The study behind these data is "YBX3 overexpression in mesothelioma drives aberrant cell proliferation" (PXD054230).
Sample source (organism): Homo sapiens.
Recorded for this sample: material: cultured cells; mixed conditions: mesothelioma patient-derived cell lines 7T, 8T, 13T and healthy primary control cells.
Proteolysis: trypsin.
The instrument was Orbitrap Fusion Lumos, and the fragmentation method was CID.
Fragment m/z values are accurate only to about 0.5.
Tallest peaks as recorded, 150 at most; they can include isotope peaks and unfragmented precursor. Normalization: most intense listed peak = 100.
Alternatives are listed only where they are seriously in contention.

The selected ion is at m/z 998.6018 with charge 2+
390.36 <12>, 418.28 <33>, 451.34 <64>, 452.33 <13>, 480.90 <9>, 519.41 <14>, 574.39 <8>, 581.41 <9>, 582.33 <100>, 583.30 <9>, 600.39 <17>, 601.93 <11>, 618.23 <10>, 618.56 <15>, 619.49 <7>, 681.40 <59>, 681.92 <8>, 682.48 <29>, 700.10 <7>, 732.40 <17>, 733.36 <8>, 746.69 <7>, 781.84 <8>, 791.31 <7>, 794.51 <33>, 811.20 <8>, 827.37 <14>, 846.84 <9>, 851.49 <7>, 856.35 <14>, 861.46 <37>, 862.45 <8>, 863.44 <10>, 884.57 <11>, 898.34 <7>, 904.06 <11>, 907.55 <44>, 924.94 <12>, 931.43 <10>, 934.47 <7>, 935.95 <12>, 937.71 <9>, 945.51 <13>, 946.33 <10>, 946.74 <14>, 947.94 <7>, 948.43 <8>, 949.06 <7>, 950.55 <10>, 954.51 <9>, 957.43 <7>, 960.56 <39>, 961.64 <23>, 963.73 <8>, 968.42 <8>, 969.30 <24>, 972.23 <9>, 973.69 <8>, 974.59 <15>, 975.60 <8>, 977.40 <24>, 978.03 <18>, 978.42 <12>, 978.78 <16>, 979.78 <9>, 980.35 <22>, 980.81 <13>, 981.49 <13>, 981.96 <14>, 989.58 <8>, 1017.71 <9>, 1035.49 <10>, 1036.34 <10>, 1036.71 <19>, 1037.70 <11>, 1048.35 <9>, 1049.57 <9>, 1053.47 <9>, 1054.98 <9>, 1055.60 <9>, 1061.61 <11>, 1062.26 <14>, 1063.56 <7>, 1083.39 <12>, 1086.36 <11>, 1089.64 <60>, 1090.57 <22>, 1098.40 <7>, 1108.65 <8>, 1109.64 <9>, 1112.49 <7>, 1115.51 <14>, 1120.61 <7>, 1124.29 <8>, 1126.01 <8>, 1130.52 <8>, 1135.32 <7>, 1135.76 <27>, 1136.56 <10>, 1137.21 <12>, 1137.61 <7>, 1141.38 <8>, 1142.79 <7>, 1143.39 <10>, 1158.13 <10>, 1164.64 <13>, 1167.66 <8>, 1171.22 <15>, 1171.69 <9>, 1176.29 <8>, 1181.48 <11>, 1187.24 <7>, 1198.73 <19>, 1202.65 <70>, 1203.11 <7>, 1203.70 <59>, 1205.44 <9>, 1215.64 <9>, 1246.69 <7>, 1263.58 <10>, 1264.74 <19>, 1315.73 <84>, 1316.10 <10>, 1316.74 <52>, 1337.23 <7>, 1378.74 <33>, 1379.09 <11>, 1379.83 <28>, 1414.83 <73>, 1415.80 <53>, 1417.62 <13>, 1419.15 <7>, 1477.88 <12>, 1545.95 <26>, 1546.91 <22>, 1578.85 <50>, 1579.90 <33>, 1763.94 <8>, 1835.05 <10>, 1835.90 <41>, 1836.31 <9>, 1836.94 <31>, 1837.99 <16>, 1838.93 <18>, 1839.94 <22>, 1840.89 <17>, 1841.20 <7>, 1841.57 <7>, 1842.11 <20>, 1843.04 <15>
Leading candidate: [TMTpro]-ITVNEVELLVMK[TMTpro]
Confidence in the match: 0.99
Modifications: a TMTpro tag on the N-terminus and a TMTpro tag on K12
Theoretical neutral mass: 1995.1935 Da
Backbone bonds with an ion: 11 of 11
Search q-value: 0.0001
From protein: 26S proteasome non-ATPase regulatory subunit 13 (PSMD13, Q9UNM6)
Position in protein: 302-313
Species: Homo sapiens
Measured neutral mass: 1995.189 Da
Residues the ladder does not order: none
Peak assignments: 390.36 -> a1, 418.28 -> b1, 451.34 -> y1, 452.33 -> y1 iso1, 519.41 -> b2, 582.33 -> y2, 583.30 -> y2 iso1, 600.39 -> b3-H2O, 681.40 -> y3, 732.40 -> b4, 733.36 -> b4 iso1, 794.51 -> y4, 861.46 -> b5, 862.45 -> b5 iso1, 907.55 -> y5, 960.56 -> b6, 961.64 -> b6 iso1, 989.58 -> precursor-H2O²⁺, 1036.71 -> y6, 1037.70 -> y6 iso1, 1089.64 -> b7, 1090.57 -> b7 iso1, 1135.76 -> y7, 1136.56 -> y7 iso1, 1202.65 -> b8, 1246.69 -> y8-H2O, 1264.74 -> y8, 1315.73 -> b9, 1378.74 -> y9, 1414.83 -> b10, 1415.80 -> b10 iso1, 1477.88 -> y10, 1545.95 -> b11, 1546.91 -> b11 iso1, 1578.85 -> y11, 1579.90 -> y11 iso1